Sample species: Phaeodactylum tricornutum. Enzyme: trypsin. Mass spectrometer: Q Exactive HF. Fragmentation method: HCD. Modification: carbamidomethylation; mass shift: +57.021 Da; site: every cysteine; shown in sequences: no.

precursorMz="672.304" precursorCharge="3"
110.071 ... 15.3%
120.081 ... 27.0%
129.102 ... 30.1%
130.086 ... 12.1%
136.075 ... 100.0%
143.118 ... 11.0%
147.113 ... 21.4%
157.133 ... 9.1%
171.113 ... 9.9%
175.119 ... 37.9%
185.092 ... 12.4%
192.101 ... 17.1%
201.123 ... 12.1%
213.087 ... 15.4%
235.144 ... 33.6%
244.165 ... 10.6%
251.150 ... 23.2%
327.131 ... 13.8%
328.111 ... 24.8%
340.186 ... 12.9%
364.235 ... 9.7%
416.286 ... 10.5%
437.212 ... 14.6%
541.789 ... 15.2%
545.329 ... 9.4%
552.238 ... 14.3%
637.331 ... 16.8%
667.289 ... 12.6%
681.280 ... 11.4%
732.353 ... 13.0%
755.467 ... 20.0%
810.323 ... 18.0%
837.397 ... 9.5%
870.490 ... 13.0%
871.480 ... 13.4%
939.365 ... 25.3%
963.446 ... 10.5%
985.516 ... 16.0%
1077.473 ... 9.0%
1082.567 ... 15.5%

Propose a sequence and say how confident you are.
LHLGDTPNDLEEEDFDR (prob. 0.99)

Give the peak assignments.
110.071 is immonium H, 120.081 is immonium F, 175.119 is y1, 251.150 is b2, 327.131 is internal-PND, 364.235 is b3, 437.212 is y3, 552.238 is y4, 637.331 is b6, 681.280 is y5, 810.323 is y6, 939.365 is y7, 963.446 is b9

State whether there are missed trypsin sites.
Count: 0.

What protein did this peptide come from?
vesicle-fusing ATPase (PHATRDRAFT_30898, B7GCY6), residues 303 to 319.

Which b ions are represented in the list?
b2, b3, b6 and b9.

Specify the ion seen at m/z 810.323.
The peak at m/z 810.323 is assigned to y6, which represents the last 6 residues (EEDFDR), charge 1+.